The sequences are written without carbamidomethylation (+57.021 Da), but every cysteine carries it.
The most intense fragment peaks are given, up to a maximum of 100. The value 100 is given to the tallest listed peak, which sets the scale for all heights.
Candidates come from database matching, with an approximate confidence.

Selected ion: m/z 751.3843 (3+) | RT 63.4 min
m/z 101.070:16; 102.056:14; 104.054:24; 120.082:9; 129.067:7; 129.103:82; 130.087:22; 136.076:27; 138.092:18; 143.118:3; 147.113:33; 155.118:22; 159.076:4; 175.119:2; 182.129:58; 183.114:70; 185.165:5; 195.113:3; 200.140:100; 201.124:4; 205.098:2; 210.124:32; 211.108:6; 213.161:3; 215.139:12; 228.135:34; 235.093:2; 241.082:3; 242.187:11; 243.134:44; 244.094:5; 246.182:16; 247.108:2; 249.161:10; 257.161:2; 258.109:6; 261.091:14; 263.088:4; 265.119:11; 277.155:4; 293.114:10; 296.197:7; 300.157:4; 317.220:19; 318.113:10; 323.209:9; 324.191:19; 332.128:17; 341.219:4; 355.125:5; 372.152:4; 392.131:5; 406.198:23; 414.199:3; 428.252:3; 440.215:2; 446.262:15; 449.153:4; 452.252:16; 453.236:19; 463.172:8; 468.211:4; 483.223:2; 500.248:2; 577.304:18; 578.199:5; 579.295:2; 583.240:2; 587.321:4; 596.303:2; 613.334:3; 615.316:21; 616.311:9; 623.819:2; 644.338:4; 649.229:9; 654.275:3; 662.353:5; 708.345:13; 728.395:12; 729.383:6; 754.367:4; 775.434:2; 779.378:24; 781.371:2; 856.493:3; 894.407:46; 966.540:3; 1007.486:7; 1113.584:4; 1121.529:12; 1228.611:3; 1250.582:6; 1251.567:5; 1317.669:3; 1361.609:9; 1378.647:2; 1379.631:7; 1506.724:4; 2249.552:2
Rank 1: QVIEYLKQENIDAMMEAVK (confidence 99%)
Modifications: none
Chemical formula: C98H162N24O32S2
Calculated mass: 2251.1228 Da
Matched intensity: 75%
From protein: Lipoprotein (FUT82_13940, A0A0B7GWM5)
Location: 183-201
Neutral mass: 2251.131 Da
Labelled peaks:
* 101.070 = a1
* 102.056 = imm(E)
* 104.054 = imm(M)
* 129.103 = y1-H2O
* 130.087 = y1-NH3
* 136.076 = imm(Y)
* 147.113 = y1
* 185.165 = int(VI-CO)
* 200.140 = a2
* 210.124 = b2-H2O
* 211.108 = b2-NH3
* 213.161 = int(VI)
* 215.139 = int(IE-CO)
* 228.135 = b2
* 235.093 = int(MM-CO)
* 242.187 = int(LK)
* 243.134 = int(IE)
* 244.094 = int(EN)
* 246.182 = y2
* 249.161 = int(YL-CO)
* 257.161 = int(KQ)
* 258.109 = int(QE)
* 261.091 = int(ME)
* 263.088 = int(MM)
* 265.119 = int(EY-CO)
* 277.155 = int(YL)
* 293.114 = int(EY)
* 300.157 = int(IDA)
* 317.220 = y3
* 318.113 = int(DAM)
* 323.209 = b3-H2O
* 324.191 = b3-NH3
* 332.128 = int(MEA)
* 341.219 = b3
* 372.152 = int(QEN)
* 392.131 = int(MME)
* 406.198 = int(IEY)
* 414.199 = int(NIDA)
* 428.252 = y4-H2O
* 446.262 = y4
* 449.153 = int(DAMM)
* 452.252 = b4-H2O
* 453.236 = b4-NH3
* 463.172 = int(AMME)
* 500.248 = int(KQEN)
* 577.304 = y5
* 615.316 = b5-H2O
* 708.345 = y6
* 728.395 = b6-H2O
* 729.383 = b6-NH3
* 779.378 = y7
* 856.493 = b7-H2O
* 894.407 = y8
* 1007.486 = y9
* 1121.529 = y10
* 1250.582 = y11
* 1361.609 = y12-NH3
* 1378.647 = y12
* 1506.724 = y13

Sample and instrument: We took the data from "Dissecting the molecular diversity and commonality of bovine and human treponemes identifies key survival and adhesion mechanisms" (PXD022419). Recorded for this sample: material: cell pellet. The protease here was trypsin. These spectra were measured on Q Exactive.